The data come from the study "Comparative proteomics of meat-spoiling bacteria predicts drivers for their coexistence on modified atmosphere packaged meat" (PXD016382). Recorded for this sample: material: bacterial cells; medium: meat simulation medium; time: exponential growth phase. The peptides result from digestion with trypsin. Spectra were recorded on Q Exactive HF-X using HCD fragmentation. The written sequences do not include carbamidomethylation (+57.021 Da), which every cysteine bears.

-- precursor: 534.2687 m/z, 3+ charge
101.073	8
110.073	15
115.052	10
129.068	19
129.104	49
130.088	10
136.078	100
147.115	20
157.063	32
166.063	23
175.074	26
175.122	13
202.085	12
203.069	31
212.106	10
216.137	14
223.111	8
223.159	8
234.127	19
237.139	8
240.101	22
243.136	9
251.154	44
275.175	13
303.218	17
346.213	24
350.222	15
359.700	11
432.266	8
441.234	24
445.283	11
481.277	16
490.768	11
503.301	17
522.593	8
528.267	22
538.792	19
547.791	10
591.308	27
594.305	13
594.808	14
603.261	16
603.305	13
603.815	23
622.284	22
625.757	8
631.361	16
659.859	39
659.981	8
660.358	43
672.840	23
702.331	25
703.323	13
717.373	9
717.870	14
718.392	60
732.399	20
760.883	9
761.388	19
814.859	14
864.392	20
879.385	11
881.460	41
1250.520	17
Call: QQYSNVYSQAEKR
Match probability: 99%
Other contenders: n/a
Molecular formula: C68H105N21O24
Theoretical neutral mass: 1599.7641 Da
Mass error: +12.6 ppm
Intensity explained: 37%
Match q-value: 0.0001
From protein: ATP-dependent protease ATPase subunit HslU (hslU, A0AAW8RD43)
Protein positions: 117-129
Taxon: Carnobacterium divergens
Precursor neutral mass: 1599.784 Da
Residues the ladder does not order: none
Annotated peaks: 136.078 -> imm Y | 718.392 -> y6 | 881.460 -> y7 | 591.308 -> y10++ | 702.331 -> b6-H2O | 441.234 -> y7++ | 672.840 -> y11++ | 528.267 -> precursor-H2O+++ | 240.101 -> b2-NH3 | 303.218 -> y2 | 503.301 -> y4 | 631.361 -> y5 | 603.261 -> b5-H2O | 175.122 -> y1 | 359.700 -> y6++ | 490.768 -> y8++ | 547.791 -> y9++ | 432.266 -> y3 | 101.073 -> a1